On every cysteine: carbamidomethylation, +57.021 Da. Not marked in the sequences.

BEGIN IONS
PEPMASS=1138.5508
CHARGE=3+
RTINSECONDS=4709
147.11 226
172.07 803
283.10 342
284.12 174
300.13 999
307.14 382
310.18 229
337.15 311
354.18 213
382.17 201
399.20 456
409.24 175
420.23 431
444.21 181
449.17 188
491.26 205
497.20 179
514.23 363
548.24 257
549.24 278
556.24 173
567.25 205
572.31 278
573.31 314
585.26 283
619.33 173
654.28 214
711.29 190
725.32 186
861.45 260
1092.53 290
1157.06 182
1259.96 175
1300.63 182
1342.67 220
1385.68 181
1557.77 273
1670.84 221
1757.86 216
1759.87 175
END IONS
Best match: [Carbamyl]-QQVDASAASAIQSDQLSLSQHLCALEQALCK [99%]
PTMs: carbamylation on the N-terminus | Calculated monoisotopic mass: 3412.6351 Da | Mass error: -1.3 ppm | Matched intensity: 67% | Observed mass: 3412.631 Da | Order not shown by the fragments: S6-L16, S19-Q20, H21-L22, C23-A24, L25-E26
Matched peaks:
* 147.11 = y1
* 172.07 = b1
* 283.10 = b2-NH3
* 300.13 = b2
* 307.14 = y2
* 382.17 = b3-NH3
* 399.20 = b3
* 420.23 = y3
* 444.21 = IQSD internal
* 491.26 = y4
* 497.20 = b4-NH3
* 514.23 = b4
* 567.25 = b5-H2O
* 585.26 = b5
* 619.33 = y5
* 654.28 = b6-H2O
* 725.32 = b7-H2O
* 861.45 = y7
* 1092.53 = y9
* 1342.67 = y11
* 1557.77 = y13
* 1670.84 = y14
* 1757.86 = y15

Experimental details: Species: Homo sapiens. Sample details: clinical group: histologically normal; time: adult; material: CD4+ T cells; extract: basic reversed-phase peptide fractionation; method: basic reversed-phase fractionation, LTQ Orbitrap Elite; fraction: 15. The digestion used trypsin. Fragmentation was done with HCD.